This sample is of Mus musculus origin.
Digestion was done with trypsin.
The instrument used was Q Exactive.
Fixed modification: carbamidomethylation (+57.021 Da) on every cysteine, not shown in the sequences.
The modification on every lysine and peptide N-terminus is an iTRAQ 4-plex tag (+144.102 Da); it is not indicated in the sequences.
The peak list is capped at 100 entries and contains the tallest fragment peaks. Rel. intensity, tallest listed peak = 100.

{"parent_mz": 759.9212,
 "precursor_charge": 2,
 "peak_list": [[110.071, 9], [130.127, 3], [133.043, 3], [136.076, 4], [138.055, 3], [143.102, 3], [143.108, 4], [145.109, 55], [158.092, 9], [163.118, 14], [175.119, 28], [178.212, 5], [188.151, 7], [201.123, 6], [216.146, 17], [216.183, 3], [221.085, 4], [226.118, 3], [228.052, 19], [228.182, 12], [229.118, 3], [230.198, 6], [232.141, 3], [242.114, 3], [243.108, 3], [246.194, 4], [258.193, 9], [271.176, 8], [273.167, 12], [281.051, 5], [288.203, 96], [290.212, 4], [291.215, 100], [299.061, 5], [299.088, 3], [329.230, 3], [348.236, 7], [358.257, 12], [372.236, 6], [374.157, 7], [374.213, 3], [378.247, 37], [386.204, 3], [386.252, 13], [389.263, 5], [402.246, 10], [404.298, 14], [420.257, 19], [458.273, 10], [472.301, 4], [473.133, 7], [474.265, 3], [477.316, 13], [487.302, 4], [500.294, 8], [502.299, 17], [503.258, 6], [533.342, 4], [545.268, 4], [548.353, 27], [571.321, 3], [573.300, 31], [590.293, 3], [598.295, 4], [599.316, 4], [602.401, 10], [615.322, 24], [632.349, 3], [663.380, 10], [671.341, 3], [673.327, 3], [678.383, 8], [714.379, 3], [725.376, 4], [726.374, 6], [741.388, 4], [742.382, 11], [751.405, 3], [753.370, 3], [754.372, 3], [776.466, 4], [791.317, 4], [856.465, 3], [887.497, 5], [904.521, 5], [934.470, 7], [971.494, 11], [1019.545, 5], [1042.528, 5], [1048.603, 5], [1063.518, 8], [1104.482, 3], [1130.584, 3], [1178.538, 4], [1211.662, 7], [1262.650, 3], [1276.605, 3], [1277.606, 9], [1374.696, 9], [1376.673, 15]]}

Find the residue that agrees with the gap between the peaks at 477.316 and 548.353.
The peaks are 71.037 apart, matching alanine (A) with residue mass 71.037.

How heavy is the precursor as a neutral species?
A neutral mass of 1517.828 Da follows from (m/z − 1.00728) × 2.

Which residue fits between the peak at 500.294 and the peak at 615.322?
It works out to 115.028, which fits aspartate (D) (residue mass 115.027).

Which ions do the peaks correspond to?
{"291.22": "y1", "378.25": "y2", "477.32": "y3", "548.35": "y4", "663.38": "y5", "776.47": "y6", "904.52": "y7", "1019.55": "y8", "258.19": "b1", "372.24": "b2", "500.29": "b3", "615.32": "b4", "856.47": "b6", "971.49": "b7", "1042.53": "b8", "887.50": "y7-NH3", "1130.58": "y9-NH3", "598.30": "b4-NH3", "725.38": "b5-H2O", "230.20": "a1", "472.30": "a3", "751.41": "precursor-NH3²⁺", "145.11": "tag ion"}

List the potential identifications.
LNQDQLDAVSK 99%

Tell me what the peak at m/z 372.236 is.
For m/z 372.236, the assignment is b2: the first 2 residues (LN), charge 1+.

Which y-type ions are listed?
y1, y2, y3, y4, y5, y6, y7 and y8.